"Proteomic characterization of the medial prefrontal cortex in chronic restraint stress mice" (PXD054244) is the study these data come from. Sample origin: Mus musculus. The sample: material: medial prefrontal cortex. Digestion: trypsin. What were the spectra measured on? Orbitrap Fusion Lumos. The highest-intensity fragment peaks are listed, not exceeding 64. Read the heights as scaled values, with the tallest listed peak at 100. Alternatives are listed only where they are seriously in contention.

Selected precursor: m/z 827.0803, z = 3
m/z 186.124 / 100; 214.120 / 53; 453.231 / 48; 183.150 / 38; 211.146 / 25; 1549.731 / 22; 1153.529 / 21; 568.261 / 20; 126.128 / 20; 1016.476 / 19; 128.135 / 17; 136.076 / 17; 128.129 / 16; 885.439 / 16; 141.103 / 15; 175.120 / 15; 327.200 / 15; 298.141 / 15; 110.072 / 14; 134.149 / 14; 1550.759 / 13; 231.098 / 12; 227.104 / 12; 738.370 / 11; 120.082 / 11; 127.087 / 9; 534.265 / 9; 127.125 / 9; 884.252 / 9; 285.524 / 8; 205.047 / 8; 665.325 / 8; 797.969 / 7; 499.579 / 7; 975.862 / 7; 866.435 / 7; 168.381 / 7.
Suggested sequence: NVITEPIYPEAVHMFAVN[Deamidated]MFR (99%)
Cleavages seen: 10 of 20; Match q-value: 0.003; Precursor neutral mass: 2478.219 Da
Explained peaks: a2 186.124, b2 214.120, y3 453.231, int. PI-CO 183.150, int. PI 211.146, y13 1549.731, y9 1153.529, y4 568.261, y8 1016.476, imm Y 136.076, y7 885.439, y1 175.120, b3 327.200, int. PEA 298.141, imm H 110.072, int. TE 231.098, int. EP 227.104, y6 738.370, imm F 120.082